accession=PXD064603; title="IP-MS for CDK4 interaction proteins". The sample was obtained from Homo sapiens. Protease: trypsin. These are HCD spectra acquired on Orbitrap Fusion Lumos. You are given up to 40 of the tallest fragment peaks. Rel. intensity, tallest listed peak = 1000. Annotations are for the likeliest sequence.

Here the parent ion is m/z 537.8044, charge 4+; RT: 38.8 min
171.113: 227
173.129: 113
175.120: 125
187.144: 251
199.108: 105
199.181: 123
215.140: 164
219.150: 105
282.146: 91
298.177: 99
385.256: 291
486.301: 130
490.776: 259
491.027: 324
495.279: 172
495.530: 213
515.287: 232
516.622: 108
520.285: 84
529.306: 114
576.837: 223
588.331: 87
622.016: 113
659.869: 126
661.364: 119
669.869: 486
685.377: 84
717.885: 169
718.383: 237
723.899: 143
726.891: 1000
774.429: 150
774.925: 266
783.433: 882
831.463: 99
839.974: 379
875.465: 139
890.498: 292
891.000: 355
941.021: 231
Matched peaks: 175.120: y1 +R, 385.256: y3 +PL, 486.301: y4 +T, 576.837: y9(2+), 669.869: y11(2+) +GE, 726.891: y12(2+) +N, 783.433: y13(2+) +L, 839.974: y14(2+) +L, 890.498: y15(2+) +T, 941.021: y16(2+) +T, 495.279: y17(4+) +P, 171.113: b2 +LG, 717.885: y12-H2O(2+), 718.383: y12-NH3(2+), 774.429: y13-H2O(2+), 774.925: y13-NH3(2+), 831.463: y14-NH3(2+), 187.144: internal-TL-CO, 199.108: internal-PT, 215.140: internal-TL, 495.530: y17(4+) 13C, 891.000: y15(2+) 13C
Interpretation: LGPTTLLNGELRPYHTPLR
Certainty: 0.99
Modified residues: none
Precursor error: +1.6 ppm
Source protein: Uncharacterized protein KIAA1671 (KIAA1671, Q9BY89)
Location: 684-702
Order taken from the database: L1-G2, G9-E10, L11-H15, P17-L18